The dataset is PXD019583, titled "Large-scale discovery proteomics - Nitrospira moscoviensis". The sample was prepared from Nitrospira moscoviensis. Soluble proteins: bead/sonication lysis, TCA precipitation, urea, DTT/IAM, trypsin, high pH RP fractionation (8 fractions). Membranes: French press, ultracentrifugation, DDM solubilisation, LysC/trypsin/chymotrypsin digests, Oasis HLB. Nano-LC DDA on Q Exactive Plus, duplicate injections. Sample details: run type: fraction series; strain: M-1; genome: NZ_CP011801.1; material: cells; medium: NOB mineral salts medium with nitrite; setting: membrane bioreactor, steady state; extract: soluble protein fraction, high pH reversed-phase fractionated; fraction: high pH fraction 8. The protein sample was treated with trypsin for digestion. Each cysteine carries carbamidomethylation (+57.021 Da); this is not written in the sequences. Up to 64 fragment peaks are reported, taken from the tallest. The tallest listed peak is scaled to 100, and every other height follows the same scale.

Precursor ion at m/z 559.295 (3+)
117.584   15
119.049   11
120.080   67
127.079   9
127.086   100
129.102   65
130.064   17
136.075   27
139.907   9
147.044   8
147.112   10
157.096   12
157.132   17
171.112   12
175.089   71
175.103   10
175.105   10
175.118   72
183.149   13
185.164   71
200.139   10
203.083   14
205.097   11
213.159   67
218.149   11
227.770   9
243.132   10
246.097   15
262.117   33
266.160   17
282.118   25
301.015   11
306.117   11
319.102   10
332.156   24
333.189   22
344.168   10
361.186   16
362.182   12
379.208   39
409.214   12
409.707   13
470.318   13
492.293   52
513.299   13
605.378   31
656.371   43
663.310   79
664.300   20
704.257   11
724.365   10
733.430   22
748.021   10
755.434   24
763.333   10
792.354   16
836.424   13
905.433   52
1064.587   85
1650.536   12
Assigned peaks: 175.118 is y1+, 379.208 is y3+, 492.293 is y4+, 605.378 is y5+, 733.430 is y6+, 1064.587 is y9+, 203.083 is b2+, 362.182 is y3-NH3+, 656.371 is y11-H2O++, 175.089 is a2+, 282.118 is internal GSH, 120.080 is immonium F
Likeliest peptide: AMGSHKPSFQLLGFR (very high, 99%)
Modified residues: none | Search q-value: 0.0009 | Protein: Citramalate synthase (NITMOv2_4464, A0A0K2GIQ1) | Location: 386-400 | Organism: Nitrospira moscoviensis | Order not fixed by the main ion series: A1-M2, G3-K6, P7-F9, G13-F14